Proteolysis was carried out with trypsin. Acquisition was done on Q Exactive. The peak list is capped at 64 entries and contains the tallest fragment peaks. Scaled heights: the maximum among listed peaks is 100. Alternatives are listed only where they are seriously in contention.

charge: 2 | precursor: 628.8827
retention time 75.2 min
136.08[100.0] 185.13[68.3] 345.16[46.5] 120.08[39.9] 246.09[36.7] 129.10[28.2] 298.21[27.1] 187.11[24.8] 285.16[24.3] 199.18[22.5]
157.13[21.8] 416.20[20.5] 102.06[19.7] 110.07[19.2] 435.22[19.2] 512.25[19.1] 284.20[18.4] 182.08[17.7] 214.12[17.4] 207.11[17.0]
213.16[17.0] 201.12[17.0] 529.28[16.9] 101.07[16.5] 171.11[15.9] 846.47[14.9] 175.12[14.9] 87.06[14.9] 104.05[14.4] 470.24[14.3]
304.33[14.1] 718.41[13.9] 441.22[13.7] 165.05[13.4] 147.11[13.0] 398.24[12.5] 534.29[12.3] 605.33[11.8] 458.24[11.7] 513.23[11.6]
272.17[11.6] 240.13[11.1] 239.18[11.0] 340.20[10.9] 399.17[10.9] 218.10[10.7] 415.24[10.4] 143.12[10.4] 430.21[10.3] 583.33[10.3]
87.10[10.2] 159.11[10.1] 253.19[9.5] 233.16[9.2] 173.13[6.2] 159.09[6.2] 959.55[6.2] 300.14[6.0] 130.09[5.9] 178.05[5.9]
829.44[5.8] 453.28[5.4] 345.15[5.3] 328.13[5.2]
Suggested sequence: IALIQLAVSSNK
Estimated confidence: 99%
Calculated mass: 1255.7500 Da
Error: +0.7 ppm
Intensity explained: 27%
Backbone bonds with an ion: 8 of 11
Observed mass: 1255.751 Da
Order not fixed by the main ion series: I1-A2, S9-N11
Annotated peaks: 87.06: N immonium; 101.07: Q immonium; 129.10: y1-H2O; 130.09: y1-NH3; 147.11: y1; 157.13: a2; 185.13: b2; 284.20: LAV internal; 298.21: b3; 435.22: y4; 534.29: y5; 605.33: y6; 718.41: y7; 829.44: y8-NH3; 846.47: y8; 959.55: y9